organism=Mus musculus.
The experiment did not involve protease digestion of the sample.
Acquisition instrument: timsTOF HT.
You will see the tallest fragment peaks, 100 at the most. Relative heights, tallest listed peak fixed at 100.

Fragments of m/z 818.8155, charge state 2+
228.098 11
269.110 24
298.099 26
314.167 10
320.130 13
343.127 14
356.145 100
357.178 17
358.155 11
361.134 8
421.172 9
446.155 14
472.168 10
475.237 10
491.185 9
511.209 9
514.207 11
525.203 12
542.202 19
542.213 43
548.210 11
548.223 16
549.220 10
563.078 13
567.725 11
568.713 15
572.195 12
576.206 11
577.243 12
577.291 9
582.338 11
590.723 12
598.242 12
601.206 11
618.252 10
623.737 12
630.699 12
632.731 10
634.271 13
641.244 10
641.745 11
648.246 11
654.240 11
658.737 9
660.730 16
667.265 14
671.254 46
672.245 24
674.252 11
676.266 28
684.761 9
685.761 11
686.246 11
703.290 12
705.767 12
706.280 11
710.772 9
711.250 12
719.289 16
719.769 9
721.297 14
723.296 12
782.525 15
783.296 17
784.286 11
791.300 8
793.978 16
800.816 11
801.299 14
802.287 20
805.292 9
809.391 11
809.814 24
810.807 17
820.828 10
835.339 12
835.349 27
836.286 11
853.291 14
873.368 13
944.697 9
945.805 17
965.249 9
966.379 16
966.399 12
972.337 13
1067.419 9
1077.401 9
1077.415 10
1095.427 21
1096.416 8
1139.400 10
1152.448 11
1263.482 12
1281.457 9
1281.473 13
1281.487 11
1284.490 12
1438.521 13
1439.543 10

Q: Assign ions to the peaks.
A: y3+ = 356.145, y6+ = 671.254, y5+ = 542.213, precursor-H2O++ = 809.814, y2+ = 269.110, b11+ = 1095.427, y7+ = 802.287, b4-H2O+ = 357.178, b10+ = 966.379, b8+ = 721.297, b15-NH3+ = 1438.521, b7+ = 634.271, b8-H2O+ = 703.290, b6+ = 577.243, b9+ = 835.339, b13-H2O+ = 1263.482, y7-H2O+ = 784.286, b13+ = 1281.487, b12+ = 1152.448, b11-H2O+ = 1077.415, int. GESS = 361.134

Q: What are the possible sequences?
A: ISSSSDGSNMEGESSY
Reliability: 99%
Lower-ranked matches: none found

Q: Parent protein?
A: Seminal vesicle secretory protein 4 (Svs4, P18419), residues 84 to 99.

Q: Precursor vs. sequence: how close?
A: With a calculated m/z of 818.8176, the error comes to -2.6 ppm.

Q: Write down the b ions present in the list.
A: b6, b7, b8, b9, b10, b11, b12 and b13.